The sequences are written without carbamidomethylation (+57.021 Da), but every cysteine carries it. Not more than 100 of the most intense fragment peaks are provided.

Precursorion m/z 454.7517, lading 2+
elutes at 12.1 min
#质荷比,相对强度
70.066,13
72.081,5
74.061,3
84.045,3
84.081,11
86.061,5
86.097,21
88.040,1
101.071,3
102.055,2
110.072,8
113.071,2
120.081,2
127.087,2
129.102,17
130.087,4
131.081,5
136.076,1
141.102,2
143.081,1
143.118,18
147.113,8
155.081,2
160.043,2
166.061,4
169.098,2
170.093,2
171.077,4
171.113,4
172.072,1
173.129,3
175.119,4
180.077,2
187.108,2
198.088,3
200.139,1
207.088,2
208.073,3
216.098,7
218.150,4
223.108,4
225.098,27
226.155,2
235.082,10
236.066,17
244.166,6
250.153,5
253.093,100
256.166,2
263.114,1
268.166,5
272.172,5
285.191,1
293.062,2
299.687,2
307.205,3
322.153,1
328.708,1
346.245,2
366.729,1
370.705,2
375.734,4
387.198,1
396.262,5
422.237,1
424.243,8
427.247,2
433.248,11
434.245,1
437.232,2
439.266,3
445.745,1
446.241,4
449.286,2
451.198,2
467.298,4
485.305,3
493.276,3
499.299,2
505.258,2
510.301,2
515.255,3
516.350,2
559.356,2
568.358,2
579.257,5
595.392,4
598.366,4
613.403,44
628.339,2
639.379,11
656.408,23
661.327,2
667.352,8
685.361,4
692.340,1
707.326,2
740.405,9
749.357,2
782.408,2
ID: DHPGLK(carb)AK
Reliability: tentative, 55%
Annotation:
* 253.093 = b2
* 225.098 = a2
* 656.408 = y6
* 86.097 = imm. L/I
* 143.118 = GL-CO internal
* 129.102 = y1-H2O
* 70.066 = imm. P
* 84.081 = imm. K-NH3
* 639.379 = y6-NH3
* 235.082 = b2-H2O
* 110.072 = imm. H
* 147.113 = y1
* 268.166 = PGL internal
* 171.113 = GL internal
* 130.087 = y1-NH3
* 446.241 = precursor-NH3^2
* 218.150 = y2
* 439.266 = PGLK(carb) internal
* 485.305 = y4-NH3
* 559.356 = y5
* 127.087 = PG-CO internal
* 155.081 = PG internal
* 510.301 = PGLK(carb)A internal
* 445.745 = precursor-H2O^2
* 285.191 = LK(carb) internal
* 88.040 = a1
* 200.139 = y2-H2O
* 322.153 = a3
* 328.708 = y6^2

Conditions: The sample was taken from Homo sapiens. Conditions of this sample: treatment: bait: biotinylated LINC00955 RNA probe. Proteins were proteolysed with trypsin. Which instrument and fragmentation? Q Exactive HF and HCD.